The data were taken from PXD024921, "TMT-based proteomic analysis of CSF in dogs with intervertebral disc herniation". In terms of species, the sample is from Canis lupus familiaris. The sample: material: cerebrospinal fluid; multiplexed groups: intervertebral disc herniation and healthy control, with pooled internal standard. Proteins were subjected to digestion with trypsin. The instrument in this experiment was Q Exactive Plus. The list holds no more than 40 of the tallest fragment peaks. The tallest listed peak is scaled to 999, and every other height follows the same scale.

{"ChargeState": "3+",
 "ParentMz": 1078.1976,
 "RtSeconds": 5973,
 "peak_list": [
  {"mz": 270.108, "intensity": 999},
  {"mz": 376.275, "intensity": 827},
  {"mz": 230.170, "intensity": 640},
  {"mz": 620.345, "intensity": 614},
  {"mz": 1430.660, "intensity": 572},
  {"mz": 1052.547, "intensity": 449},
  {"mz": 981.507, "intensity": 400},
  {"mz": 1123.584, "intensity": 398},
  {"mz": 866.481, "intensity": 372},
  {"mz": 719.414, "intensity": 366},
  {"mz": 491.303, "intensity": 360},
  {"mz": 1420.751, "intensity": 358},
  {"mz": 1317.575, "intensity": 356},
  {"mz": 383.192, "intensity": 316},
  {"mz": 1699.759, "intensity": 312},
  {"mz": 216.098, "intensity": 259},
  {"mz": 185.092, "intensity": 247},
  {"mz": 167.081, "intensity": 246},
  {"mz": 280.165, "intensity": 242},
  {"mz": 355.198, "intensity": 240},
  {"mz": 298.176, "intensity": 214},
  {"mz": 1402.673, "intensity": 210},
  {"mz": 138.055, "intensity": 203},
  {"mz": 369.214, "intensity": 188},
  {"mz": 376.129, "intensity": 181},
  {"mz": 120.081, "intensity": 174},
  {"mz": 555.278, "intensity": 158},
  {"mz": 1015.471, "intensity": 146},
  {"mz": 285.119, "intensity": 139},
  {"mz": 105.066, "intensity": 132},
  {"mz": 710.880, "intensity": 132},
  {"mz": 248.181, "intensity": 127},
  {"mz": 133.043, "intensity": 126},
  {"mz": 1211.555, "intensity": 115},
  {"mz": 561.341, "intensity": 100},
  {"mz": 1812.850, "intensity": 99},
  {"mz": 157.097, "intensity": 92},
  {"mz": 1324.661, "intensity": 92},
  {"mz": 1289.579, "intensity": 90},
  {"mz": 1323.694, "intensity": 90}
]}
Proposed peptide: SQC[+57.0215]LAEVERDELPGDLPSLAADFVEDK[+229.1629] 0.99
Mods: carbamidomethylation on C3 and a TMT 6/10/11-plex tag on K27 | Precursor error: -3.0 ppm | Bonds covered: 15 of 26 | Protein match: Albumin (ALB, P49822) | Protein positions: 311-337 | Protein's organism: Canis lupus | Order not fixed by the main ion series: S1-Q2, L4-E11, P13-D15, S18-L19
Peak labels: 376.275 is y1; 491.303 is y2; 620.345 is y3; 719.414 is y4; 866.481 is y5; 981.507 is y6; 1052.547 is y7; 1123.584 is y8; 1323.694 is y10; 1420.751 is y11; 710.880 is y11^2; 216.098 is b2; 376.129 is b3; 1317.575 is b11; 1430.660 is b12; 1699.759 is b15; 1812.850 is b16; 1289.579 is a11; 157.097 is internal PS-CO; 167.081 is internal PS-H2O; 185.092 is internal PS; 270.108 is internal PGD; 280.165 is internal LPS-H2O; 298.176 is internal LPS; 369.214 is internal PSLA; 383.192 is internal LPGD; 555.278 is internal PSLAAD; 120.081 is Imm-F; 133.043 is Imm-C(cam); 230.170 is cleaved tag